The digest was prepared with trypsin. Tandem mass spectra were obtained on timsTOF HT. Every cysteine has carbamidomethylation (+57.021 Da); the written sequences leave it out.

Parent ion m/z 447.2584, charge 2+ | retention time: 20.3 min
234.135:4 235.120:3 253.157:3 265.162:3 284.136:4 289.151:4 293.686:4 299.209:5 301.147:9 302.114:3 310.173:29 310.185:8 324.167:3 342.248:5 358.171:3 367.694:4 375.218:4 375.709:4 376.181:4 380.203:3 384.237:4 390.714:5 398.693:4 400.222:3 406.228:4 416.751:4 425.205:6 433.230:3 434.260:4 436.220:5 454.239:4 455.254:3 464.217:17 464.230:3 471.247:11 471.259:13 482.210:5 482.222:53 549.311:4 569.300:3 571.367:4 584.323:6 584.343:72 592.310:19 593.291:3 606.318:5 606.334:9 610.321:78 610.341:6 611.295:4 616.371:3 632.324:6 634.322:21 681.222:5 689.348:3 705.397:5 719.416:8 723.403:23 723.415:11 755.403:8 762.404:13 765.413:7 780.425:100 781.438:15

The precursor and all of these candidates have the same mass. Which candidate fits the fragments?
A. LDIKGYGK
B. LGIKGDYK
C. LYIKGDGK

B

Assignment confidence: 99%
Fragment ions:
310.17	y2
425.21	y3
482.22	y4
610.32	y5
723.40	y6
780.43	y7
390.71	y7++
584.34	b6
464.22	y4-H2O
592.31	y5-H2O
593.29	y5-NH3
705.40	y6-H2O
762.40	y7-H2O
299.21	internal GIK